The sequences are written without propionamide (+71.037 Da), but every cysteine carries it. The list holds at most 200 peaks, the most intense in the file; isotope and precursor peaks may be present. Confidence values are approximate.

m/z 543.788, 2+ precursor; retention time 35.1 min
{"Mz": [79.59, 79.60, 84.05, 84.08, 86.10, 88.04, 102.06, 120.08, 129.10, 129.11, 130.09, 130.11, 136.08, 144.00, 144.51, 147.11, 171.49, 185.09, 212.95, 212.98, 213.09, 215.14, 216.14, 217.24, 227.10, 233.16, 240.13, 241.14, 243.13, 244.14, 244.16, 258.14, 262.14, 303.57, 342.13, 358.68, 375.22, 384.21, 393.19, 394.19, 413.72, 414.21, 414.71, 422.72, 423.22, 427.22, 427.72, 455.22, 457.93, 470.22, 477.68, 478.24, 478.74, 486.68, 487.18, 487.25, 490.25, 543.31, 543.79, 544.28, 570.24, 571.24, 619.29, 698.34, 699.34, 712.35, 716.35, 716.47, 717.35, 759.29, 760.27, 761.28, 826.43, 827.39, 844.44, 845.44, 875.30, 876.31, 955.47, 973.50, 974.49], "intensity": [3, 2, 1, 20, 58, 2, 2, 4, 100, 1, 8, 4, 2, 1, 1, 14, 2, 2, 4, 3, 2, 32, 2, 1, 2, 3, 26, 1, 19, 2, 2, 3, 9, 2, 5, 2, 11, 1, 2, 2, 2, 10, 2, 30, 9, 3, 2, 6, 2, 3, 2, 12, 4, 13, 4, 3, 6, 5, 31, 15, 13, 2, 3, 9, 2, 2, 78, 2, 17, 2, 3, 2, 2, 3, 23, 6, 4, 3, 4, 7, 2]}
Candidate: IEKPEDLDK - confident
Mods: none
Theoretical neutral mass: 1085.5605 Da
Bonds covered: 8 of 8
Source protein: Glutathione S-transferase A1 (GSTA1, Q28035)
Protein positions: 35-43
Taxon: Bos taurus
Measured neutral mass: 1085.561 Da
Specificity: one end was not made by the enzyme
Order taken from the database: none
Peak annotations: 84.05: Imm-E-H2O, 84.08: Imm-K-NH3, 86.10: Imm-L/I, 88.04: Imm-D, 102.06: Imm-E, 129.10: y1-H2O+, 130.09: y1-NH3+, 130.11: y1-H2O+ isotope, 147.11: y1+, 215.14: a2+, 216.14: a2+ isotope, 227.10: int PE, 240.13: int EK-H2O, 241.14: int EK-H2O isotope, 243.13: b2+, 244.14: b2+ isotope, 258.14: int EK, 262.14: y2+, 342.13: int PED, 358.68: y6++, 375.22: y3+, 413.72: y7-H2O++, 414.21: y7-NH3++, 414.71: y7-NH3++ isotope, 422.72: y7++, 423.22: y7++ isotope, 455.22: int PEDL, 478.24: y8-H2O++, 478.74: y8-H2O++ isotope, 487.25: y8++, 490.25: y4+, 543.79: p++, 570.24: int PEDLD, 571.24: int PEDLD isotope, 619.29: y5+, 698.34: y6-H2O+, 699.34: y6-H2O+ isotope, 712.35: b6+, 716.35: y6+, 717.35: y6+ isotope, 826.43: y7-H2O+, 844.44: y7+, 845.44: y7+ isotope, 955.47: y8-H2O+, 973.50: y8+

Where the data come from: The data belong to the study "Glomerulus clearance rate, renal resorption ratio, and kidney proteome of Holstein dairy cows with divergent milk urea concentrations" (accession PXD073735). The biological material was derived from Bos taurus. Recorded for this sample: strain: German Holstein; material: kidney cortex and medulla; medium: total mixed ration, 15% crude protein. Enzyme used for proteolysis: trypsin. MS instrument: Q Exactive HF.